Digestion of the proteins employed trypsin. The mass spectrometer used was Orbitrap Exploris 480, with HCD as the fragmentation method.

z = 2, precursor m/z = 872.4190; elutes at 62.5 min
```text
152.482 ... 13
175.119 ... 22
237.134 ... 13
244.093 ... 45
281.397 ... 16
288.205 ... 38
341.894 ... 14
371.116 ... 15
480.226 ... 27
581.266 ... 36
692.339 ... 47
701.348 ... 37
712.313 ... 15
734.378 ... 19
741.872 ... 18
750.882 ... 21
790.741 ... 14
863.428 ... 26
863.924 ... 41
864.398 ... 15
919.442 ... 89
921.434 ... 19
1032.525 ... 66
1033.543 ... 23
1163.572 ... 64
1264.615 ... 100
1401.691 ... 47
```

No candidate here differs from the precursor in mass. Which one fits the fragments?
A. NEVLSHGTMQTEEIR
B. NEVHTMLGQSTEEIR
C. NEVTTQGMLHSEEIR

(B)
How many b and y ions match? 6 for A, 14 for B and 6 for C.

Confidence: 99%
Fragment ions: 175.119 = y1, 237.134 = internal VH, 244.093 = b2, 288.205 = y2, 480.226 = b4, 581.266 = b5, 692.339 = y12-H2O++, 701.348 = y12++, 712.313 = b6, 734.378 = y6, 741.872 = y13-H2O++, 750.882 = y13++, 863.428 = p-H2O++, 863.924 = p-NH3++, 864.398 = b8-H2O, 919.442 = y8, 1032.525 = y9, 1163.572 = y10, 1264.615 = y11, 1401.691 = y12